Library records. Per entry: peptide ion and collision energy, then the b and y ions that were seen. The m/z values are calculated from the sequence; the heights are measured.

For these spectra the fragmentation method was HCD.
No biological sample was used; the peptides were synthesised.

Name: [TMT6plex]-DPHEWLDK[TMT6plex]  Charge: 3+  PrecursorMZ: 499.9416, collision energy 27
[
290.158: 14 = b3 2+
302.697: 2 = y3 2+
345.197: 100 = b1
354.679: 39 = b4 2+
376.276: 14 = y1
395.737: 2 = y4 2+
442.250: 3 = b2
447.719: 22 = b5 2+
491.303: 38 = y2
504.261: 11 = b6 2+
528.787: 9 = y6 2+
561.775: 4 = b7 2+
577.314: 80 = y7 2+
579.309: 12 = b3
604.387: 27 = y3
708.351: 8 = b4
790.466: 17 = y4
919.509: 8 = y5
]

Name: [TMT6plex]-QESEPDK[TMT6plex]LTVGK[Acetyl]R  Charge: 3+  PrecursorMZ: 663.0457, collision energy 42
[
175.119: 100 = y1
345.224: 5 = y2
358.229: 54 = b1
402.246: 18 = y3
487.271: 44 = b2
501.314: 18 = y4
536.856: 64 = y7 2+
574.303: 29 = b3
602.362: 23 = y5
636.845: 16 = b7 2+
642.896: 28 = y9 2+
693.387: 9 = b8 2+
703.346: 51 = b4
707.417: 4 = y10 2+
715.446: 10 = y6
743.911: 12 = b9 2+
750.933: 7 = y11 2+
793.445: 5 = b10 2+
815.454: 6 = y12 2+
907.009: 14 = b12 2+
1284.784: 8 = y9
]

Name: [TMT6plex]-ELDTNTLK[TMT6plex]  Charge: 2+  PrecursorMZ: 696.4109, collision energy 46
[
359.213: 100 = b1
376.276: 53 = y1
472.297: 23 = b2
489.360: 20 = y2
587.324: 80 = b3
590.407: 11 = y3
688.371: 13 = b4
704.450: 4 = y4
802.414: 23 = b5
805.498: 6 = y5
903.462: 7 = b6
920.525: 2 = y6
1033.609: 3 = y7
]

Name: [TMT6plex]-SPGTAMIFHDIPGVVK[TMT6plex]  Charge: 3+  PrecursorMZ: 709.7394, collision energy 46
[
317.202: 42 = b1
376.276: 53 = y1
471.276: 6 = b3
475.344: 29 = y2
572.324: 32 = b4
574.413: 6 = y3
631.434: 15 = y4
643.361: 100 = b5
643.824: 3 = b10 2+
728.487: 46 = y5
774.402: 88 = b6
777.403: 2 = b13 2+
841.571: 3 = y6
887.486: 28 = b7
956.598: 1 = y7
1034.554: 10 = b8
]

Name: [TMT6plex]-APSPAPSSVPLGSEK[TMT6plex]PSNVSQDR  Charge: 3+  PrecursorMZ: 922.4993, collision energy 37
[
175.119: 48 = y1
290.146: 3 = y2
301.207: 100 = b1
398.260: 6 = b2
418.204: 3 = y3
485.292: 34 = b3
505.237: 11 = y4
582.345: 1 = b4
604.305: 5 = y5
630.349: 20 = y9 2+
653.382: 80 = b5
694.870: 4 = y10 2+
718.348: 4 = y6
738.386: 5 = y11 2+
766.897: 13 = y12 2+
805.380: 3 = y7
823.439: 4 = y13 2+
837.467: 6 = b7
871.965: 80 = y14 2+
902.433: 48 = y8
921.500: 5 = y15 2+
924.499: 23 = b8
932.533: 10 = b15 2+
965.016: 4 = y16 2+
1008.532: 4 = y17 2+
1023.567: 22 = b9
1024.575: 10 = b17 2+
1057.058: 33 = y18 2+
1081.597: 3 = b18 2+
1092.577: 4 = y19 2+
1131.131: 1 = b19 2+
1141.103: 15 = y20 2+
1184.619: 4 = y21 2+
1233.145: 18 = y22 2+
1238.676: 3 = b21 2+
1259.691: 9 = y9
1290.725: 1 = b12
1296.189: 6 = b22 2+
1388.733: 3 = y10
1475.765: 3 = y11
1506.800: 2 = b14
1532.787: 9 = y12
1645.871: 3 = y13
1742.923: 26 = y14
]

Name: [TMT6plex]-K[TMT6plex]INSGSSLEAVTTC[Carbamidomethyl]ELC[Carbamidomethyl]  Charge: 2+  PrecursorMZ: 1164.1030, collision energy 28
[
179.048: 25 = y1
292.133: 29 = y2
421.175: 14 = y3
581.206: 20 = y4
587.428: 12 = b1
623.382: 11 = b8 2+
682.253: 23 = y5
687.903: 36 = b9 2+
723.422: 59 = b10 2+
772.956: 100 = b11 2+
783.301: 30 = y6
823.480: 57 = b12 2+
874.004: 12 = b13 2+
954.019: 12 = b14 2+
1018.540: 100 = b15 2+
1075.082: 68 = b16 2+
1245.757: 12 = b8
1374.799: 27 = b9
1445.836: 20 = b10
1544.905: 34 = b11
]

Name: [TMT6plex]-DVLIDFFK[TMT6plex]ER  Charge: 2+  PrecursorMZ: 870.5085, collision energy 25
[
175.119: 27 = y1
345.197: 15 = b1
444.266: 20 = b2
478.282: 14 = y5 2+
557.350: 19 = b3
661.419: 3 = y3
670.434: 19 = b4
698.414: 76 = y9 2+
783.453: 10 = b9 2+
785.461: 100 = b5
932.529: 5 = b6
955.556: 95 = y5
1070.583: 23 = y6
1079.597: 3 = b7
1183.667: 18 = y7
1296.751: 16 = y8
1395.820: 10 = y9
1436.855: 6 = b8
1565.898: 17 = b9
]